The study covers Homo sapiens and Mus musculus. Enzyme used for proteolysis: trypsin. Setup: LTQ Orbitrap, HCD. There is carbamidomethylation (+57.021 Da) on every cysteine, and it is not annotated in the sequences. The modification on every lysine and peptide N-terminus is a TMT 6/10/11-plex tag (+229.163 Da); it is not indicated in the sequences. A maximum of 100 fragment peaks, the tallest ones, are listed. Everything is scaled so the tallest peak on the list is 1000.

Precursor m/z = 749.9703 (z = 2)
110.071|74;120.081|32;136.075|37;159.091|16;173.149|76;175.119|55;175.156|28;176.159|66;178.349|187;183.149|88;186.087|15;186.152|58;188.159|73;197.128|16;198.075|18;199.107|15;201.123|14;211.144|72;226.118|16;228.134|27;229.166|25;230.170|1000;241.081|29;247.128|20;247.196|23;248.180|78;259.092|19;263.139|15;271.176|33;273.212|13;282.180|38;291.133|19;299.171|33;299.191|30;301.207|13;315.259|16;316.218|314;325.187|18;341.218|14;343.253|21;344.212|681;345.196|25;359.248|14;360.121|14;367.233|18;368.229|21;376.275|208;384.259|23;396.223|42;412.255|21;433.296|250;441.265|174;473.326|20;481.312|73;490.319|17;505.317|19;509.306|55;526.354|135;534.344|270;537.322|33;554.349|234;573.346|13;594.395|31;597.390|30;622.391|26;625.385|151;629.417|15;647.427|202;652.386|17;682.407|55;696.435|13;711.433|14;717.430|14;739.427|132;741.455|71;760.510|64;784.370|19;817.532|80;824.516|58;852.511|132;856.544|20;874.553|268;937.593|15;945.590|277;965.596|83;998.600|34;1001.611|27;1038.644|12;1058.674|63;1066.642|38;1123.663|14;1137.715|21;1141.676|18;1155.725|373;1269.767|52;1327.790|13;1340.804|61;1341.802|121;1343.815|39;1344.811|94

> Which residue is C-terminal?
Residue: lysine (K).

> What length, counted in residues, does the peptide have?
Residues: 11.

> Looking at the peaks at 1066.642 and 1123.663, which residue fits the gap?
Difference 57.021, in line with glycine (G) (residue mass 57.021).

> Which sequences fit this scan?
NPLAGGLLTGK
Est. probability: 0.99

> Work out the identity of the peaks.
y1: 376.28
y2: 433.30
y3: 534.34
y4: 647.43
y5: 760.51
y6: 817.53
y7: 874.55
y8: 945.59
y9: 1058.67
y10: 1155.73
b1: 344.21
b2: 441.27
b3: 554.35
b4: 625.39
b5: 682.41
b6: 739.43
b7: 852.51
b8: 965.60
b9: 1066.64
b10: 1123.66
y1-NH3: 359.25
y4-H2O: 629.42
y7-H2O: 856.54
y10-H2O: 1137.72
b3-NH3: 537.32
a1: 316.22
a3: 526.35
a4: 597.39
a6: 711.43
a7: 824.52
a9: 1038.64
prec-NH3(2+): 741.46
int. PL-CO: 183.15
int. AGG: 186.09
int. PL: 211.14
int. GGL: 228.13
int. PLA: 282.18
int. LAGG: 299.17
int. GGLL: 341.22
int. PLAGG: 396.22
int. PLAGGL: 509.31
whole tag: 230.17

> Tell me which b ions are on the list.
b1, b2, b3, b4, b5, b6, b7, b8, b9 and b10.